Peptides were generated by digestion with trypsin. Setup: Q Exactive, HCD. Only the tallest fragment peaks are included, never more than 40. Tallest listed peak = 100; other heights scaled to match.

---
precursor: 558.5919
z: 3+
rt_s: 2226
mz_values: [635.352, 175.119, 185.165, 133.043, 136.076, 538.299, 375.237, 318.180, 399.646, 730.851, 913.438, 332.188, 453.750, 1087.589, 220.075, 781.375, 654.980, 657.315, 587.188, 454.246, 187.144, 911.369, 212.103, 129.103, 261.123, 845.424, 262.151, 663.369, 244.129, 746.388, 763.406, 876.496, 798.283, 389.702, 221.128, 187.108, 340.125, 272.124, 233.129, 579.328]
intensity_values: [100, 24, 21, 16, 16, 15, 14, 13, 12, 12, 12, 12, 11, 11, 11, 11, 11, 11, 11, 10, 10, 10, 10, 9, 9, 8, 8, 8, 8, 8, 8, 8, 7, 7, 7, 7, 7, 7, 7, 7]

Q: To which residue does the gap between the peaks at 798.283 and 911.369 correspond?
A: The gap comes to 113.086. The residue that fits is leucine or isoleucine (L/I), residue mass 113.084.

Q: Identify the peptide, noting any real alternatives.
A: C(+57.02)SSDHPNLQPYLSR
Estimated confidence: secure, 99%

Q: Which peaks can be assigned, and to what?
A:
133.043	a1
136.076	imm Y
175.119	y1
212.103	internal PN
220.075	a2
233.129	internal PY-CO
261.123	internal PY
262.151	y2
318.180	y5²⁺
340.125	internal SDH
375.237	y3
399.646	b7²⁺
538.299	y4
587.188	b5
635.352	y5
746.388	y6-NH3
763.406	y6
798.283	b7
876.496	y7
911.369	b8
1087.589	y9